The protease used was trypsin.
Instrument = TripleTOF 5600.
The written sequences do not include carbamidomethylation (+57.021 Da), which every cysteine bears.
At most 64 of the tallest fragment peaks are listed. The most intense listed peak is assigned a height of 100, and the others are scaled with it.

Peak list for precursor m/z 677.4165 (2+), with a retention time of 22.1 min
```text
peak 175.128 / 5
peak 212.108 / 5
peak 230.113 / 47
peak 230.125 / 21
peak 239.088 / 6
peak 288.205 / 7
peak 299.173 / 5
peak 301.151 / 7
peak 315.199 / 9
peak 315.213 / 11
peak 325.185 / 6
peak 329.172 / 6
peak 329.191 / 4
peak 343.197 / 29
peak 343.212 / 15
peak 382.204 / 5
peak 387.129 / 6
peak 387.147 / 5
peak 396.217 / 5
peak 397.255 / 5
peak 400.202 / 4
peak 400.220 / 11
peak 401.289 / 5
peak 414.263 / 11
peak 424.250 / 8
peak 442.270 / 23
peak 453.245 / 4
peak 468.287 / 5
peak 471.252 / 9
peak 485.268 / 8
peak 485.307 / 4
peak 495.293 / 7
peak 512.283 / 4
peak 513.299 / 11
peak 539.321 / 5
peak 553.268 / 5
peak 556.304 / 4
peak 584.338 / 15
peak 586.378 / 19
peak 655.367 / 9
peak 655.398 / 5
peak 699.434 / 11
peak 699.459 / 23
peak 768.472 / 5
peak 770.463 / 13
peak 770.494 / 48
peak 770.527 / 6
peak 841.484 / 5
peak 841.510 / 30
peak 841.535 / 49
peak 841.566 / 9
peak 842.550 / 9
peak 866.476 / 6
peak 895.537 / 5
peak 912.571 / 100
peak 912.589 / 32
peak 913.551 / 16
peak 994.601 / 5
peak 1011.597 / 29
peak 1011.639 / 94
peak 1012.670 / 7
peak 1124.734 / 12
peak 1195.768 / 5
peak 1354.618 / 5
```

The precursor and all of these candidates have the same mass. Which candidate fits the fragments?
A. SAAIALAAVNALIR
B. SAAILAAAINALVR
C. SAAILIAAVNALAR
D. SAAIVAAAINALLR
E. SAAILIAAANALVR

Choice D, SAAIVAAAINALLR. Matched fragment ions of the b and y series: 10 for A, 6 for B, 5 for C, 17 for D and 5 for E.

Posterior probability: 99%
Ions assigned: 288.205 is y2, 401.289 is y3, 586.378 is y5, 699.459 is y6, 770.494 is y7, 841.535 is y8, 912.571 is y9, 1011.639 is y10, 1124.734 is y11, 1195.768 is y12, 230.113 is b3, 343.197 is b4, 442.270 is b5, 513.299 is b6, 584.338 is b7, 655.367 is b8, 768.472 is b9, 895.537 is y9-NH3, 994.601 is y10-NH3, 212.108 is b3-H2O, 325.185 is b4-H2O, 424.250 is b5-H2O, 495.293 is b6-H2O, 299.173 is internal-AIN